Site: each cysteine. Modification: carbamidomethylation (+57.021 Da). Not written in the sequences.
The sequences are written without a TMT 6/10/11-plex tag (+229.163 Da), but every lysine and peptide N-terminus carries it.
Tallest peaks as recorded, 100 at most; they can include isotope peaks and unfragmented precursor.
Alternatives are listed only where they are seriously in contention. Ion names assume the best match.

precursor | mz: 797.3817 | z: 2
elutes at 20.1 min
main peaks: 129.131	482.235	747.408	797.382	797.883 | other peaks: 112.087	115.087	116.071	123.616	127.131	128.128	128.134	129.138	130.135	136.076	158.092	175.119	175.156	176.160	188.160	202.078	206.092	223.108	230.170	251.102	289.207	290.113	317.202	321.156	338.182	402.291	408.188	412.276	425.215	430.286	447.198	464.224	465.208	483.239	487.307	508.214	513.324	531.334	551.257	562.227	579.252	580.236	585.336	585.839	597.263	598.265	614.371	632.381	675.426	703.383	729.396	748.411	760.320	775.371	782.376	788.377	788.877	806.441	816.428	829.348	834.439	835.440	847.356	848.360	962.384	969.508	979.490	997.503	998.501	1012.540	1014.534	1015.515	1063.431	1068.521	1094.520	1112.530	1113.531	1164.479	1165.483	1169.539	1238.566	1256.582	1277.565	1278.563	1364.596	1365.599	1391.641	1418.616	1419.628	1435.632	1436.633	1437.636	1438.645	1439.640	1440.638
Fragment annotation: imm R-NH3 (112.09), reporter ion (127.13), reporter ion (128.13), reporter ion (128.13), reporter ion (129.13), reporter ion (129.14), reporter ion (130.14), imm Y (136.08), y1-NH3+ (158.09), y1+ (175.12), internal SY-CO (223.11), whole tag (230.17), internal SY (251.10), a1+ (289.21), b1+ (317.20), y2-NH3+ (321.16), y2+ (338.18), a2+ (402.29), y3-NH3+ (408.19), b2-H2O+ (412.28), y3+ (425.22), b2+ (430.29), y4-H2O+ (464.22), y4-NH3+ (465.21), y4+ (482.24), y4+ isotope (483.24), b3-H2O+ (513.32), b3+ (531.33), y5-H2O+ (579.25), y5-NH3+ (580.24), y5+ (597.26), y5+ isotope (598.27), b4-H2O+ (614.37), b4+ (632.38), b5-H2O+ (729.40), b5+ (747.41), b5+ isotope (748.41), y6+ (760.32), parent-H2O++ (788.38), parent-H2O++ isotope (788.88), parent++ (797.38), parent++ isotope (797.88), a6+ (806.44), b6-H2O+ (816.43), y7-H2O+ (829.35), b6+ (834.44), b6+ isotope (835.44), y7+ (847.36), y7+ isotope (848.36), y8+ (962.38), a7+ (969.51), b7-H2O+ (979.49), b7+ (997.50), b7+ isotope (998.50), y9+ (1063.43), b8-H2O+ (1094.52), b8+ (1112.53), b8+ isotope (1113.53), y10+ (1164.48), y10+ isotope (1165.48), b10-H2O+ (1238.57), b10+ (1256.58), y11+ (1277.57), y11+ isotope (1278.56)
Candidates:
#1 SITTDSYN[+0.9840]GSYR, probability 99%
Molecular formula: C65[13C]4H105N16[15N]O26; Theoretical neutral mass: 1592.7521 Da; Intensity explained: 86%; Bond coverage: 11 of 11; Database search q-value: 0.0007; Residues the ladder does not order: none

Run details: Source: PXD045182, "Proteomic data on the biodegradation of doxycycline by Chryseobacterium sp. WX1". This one is from Chryseobacterium sp. P567. Experimental condition: strain: WX1; material: cells; time: 24 h; medium: doxycycline degradation medium. Digest: trypsin. The spectra come from Orbitrap Exploris 480, and fragmentation was by HCD.